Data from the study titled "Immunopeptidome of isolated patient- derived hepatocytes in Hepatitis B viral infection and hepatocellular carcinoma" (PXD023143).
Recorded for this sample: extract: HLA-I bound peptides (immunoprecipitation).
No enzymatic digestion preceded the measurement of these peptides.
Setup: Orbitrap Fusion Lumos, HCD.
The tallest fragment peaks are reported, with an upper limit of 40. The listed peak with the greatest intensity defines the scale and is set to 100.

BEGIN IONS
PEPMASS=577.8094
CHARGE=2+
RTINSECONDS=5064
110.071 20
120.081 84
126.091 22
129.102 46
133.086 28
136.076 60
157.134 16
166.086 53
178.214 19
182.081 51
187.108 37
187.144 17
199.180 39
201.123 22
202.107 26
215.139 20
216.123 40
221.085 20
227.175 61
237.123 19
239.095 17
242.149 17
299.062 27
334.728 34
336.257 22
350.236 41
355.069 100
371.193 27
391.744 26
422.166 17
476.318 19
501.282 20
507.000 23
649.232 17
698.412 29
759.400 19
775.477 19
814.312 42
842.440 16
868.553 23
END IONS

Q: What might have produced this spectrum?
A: {"IQEIFQTLY": "strong, 95%"}

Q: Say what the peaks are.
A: 120.081 is immonium F, 136.076 is immonium Y, 182.081 is y1, 242.149 is b2, 371.193 is b3, 759.400 is b6, 842.440 is b7-H2O

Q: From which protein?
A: Colorectal mutant cancer protein (MCC, P23508), residues 374 to 382.

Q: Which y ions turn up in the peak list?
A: y1.

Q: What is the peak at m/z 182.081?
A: The ion y1 accounts for m/z 182.081: the last residue (Y), charge 1+.

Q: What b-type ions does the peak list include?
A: b2, b3 and b6.